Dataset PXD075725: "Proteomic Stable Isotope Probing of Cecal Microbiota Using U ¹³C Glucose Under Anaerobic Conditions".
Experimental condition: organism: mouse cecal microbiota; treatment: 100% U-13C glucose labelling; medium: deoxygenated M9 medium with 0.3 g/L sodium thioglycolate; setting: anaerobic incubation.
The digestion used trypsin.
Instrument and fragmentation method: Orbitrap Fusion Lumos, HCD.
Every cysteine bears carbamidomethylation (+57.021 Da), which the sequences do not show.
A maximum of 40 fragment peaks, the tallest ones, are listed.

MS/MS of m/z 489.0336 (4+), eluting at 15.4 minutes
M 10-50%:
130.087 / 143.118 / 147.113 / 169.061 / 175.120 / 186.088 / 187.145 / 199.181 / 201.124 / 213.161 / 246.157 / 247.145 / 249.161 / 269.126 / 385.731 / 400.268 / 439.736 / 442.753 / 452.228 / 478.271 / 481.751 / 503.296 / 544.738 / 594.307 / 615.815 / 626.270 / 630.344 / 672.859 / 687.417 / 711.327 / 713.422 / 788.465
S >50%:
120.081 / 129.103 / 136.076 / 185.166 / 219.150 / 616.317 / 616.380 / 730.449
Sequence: SKKPVILVANKEDIGDAR
Est. probability: 60%
Observed mass: 1952.105 Da
Ion assignments:
175.120,y_1
246.157,y_2
452.228,y_8^2
594.307,y_11^2
788.465,b_15-NH3^2